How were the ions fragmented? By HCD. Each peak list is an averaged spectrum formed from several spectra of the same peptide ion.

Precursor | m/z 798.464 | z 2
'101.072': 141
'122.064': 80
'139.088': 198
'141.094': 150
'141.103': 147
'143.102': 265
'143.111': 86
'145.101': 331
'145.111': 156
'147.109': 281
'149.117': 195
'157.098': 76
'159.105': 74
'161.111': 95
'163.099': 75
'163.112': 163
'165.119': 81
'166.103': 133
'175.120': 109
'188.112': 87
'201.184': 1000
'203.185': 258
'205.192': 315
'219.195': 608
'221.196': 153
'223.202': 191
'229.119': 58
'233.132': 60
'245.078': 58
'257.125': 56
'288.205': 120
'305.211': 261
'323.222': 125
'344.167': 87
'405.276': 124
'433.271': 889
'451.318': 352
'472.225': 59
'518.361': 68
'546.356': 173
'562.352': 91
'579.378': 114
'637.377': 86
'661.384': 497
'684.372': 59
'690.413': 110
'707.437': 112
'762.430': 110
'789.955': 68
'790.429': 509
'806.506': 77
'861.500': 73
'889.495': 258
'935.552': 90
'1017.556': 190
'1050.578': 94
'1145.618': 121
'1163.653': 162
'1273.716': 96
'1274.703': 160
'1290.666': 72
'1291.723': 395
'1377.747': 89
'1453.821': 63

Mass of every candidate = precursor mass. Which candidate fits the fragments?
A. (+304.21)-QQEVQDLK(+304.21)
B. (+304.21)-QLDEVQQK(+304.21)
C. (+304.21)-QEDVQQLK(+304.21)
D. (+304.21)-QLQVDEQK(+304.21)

Result: B, (+304.21)-QLDEVQQK(+304.21). Matched b and y ions: 4 for A, 14 for B, 4 for C and 8 for D.

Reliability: secure, 99%
Identified fragments: {"immonium Q": 101.07, "cleaved tag": 305.21, "a1": 405.28, "b1": 433.27, "y1": 451.32, "a2": 518.36, "b2": 546.36, "y2-NH3": 562.35, "y2": 579.38, "b3": 661.38, "y3-NH3": 690.41, "y3": 707.44, "a4": 762.43, "precursor-NH3++": 789.96, "b4": 790.43, "y4": 806.51, "a5": 861.50, "b5": 889.50, "y5": 935.55, "b6": 1017.56, "y6": 1050.58, "b7": 1145.62, "y7": 1163.65}